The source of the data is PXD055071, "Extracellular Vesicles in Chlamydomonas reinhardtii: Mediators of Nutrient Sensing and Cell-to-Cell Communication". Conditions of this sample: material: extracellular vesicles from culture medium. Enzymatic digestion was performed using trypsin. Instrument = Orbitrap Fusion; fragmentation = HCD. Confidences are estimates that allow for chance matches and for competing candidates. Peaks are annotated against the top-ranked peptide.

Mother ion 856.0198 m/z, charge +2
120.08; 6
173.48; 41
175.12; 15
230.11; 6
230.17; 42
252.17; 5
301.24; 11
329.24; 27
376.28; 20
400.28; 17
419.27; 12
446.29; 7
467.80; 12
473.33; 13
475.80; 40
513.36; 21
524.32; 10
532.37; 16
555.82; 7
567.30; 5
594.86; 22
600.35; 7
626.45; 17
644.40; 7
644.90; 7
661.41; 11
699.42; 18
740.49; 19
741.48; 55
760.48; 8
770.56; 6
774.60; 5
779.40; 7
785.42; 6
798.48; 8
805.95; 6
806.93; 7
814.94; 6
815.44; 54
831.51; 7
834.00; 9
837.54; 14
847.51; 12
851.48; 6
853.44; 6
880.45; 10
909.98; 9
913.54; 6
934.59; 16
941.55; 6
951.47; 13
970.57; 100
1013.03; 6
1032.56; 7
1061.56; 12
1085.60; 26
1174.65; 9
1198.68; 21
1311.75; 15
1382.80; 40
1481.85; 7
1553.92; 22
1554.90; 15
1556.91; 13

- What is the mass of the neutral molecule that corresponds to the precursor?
  1710.025 Da, from (m/z − 1.00728) × 2.

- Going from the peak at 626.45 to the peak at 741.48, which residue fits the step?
  The gap comes to 115.03. The residue that fits is aspartate (D), residue mass 115.03.

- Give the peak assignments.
  175.12 is y1, 913.54 is y8, 970.57 is y9, 1085.60 is y10, 1198.68 is y11, 1311.75 is y12, 1382.80 is y13, 329.24 is b1, 400.28 is b2, 513.36 is b3, 626.45 is b4, 741.48 is b5, 798.48 is b6, 301.24 is a1, 847.51 is precursor-NH3^2, 230.17 is tag ion

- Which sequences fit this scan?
  [+229.1629]-VALLDGPNTVLTLR [99%]

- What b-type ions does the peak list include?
  b1, b2, b3, b4, b5 and b6.

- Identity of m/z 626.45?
  At m/z 626.45 the ion is b4, which denotes the first 4 residues (VALL), charge 1+.

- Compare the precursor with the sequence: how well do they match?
  Theory gives m/z 856.0194; the error is then +0.5 ppm.

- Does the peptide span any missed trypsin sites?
  Count: 0.